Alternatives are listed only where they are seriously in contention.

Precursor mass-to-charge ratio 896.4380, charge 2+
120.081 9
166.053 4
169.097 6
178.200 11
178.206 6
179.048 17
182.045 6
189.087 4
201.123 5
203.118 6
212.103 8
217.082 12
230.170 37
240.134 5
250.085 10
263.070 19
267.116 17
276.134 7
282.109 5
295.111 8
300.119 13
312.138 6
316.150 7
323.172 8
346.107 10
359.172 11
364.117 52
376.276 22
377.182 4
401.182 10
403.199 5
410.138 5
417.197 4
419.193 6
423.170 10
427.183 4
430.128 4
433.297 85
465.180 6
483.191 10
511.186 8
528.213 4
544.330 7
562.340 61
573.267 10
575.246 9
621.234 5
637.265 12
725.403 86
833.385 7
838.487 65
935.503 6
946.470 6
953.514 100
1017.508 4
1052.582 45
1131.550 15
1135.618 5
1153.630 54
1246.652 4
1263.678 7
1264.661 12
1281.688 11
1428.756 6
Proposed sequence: TDM(+15.99)FQTVDLYEGK(+229.16) - 0.99
Formula: C76[13C]4H123N16[15N]O27S; Precursor mass error: +0.8 ppm; Explained intensity: 81%; Protein's organism: Mus musculus; Observed mass: 1790.861 Da
Fragment matches: F immonium (120.08), a2 (189.09), int. TV (201.12), b2 (217.08), tag ion (230.17), int. DM(+15.99) (263.07), int. M(+15.99)F-28 (267.12), int. FQ (276.13), int. M(+15.99)F (295.11), b3-64 (300.12), int. TVD (316.15), b3-18 (346.11), int. FQT-18 (359.17), b3 (364.12), y1 (376.28), int. FQT (377.18), int. DM(+15.99)F (410.14), int. M(+15.99)FQ (423.17), y2 (433.30), a4 (483.19), b4 (511.19), y3-18 (544.33), y3 (562.34), b5-64 (575.25), b5-18 (621.23), y4 (725.40), y5 (838.49), y6-18 (935.50), y6 (953.51), y7 (1052.58), y8-18 (1135.62), y8 (1153.63), y9-18 (1263.68), y9-17 (1264.66), y9 (1281.69), y10 (1428.76)

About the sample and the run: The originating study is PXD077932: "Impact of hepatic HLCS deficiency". Taxon: Mus musculus. Cleavage enzyme: trypsin. The spectra come from Orbitrap Fusion Lumos, and fragmentation was by HCD.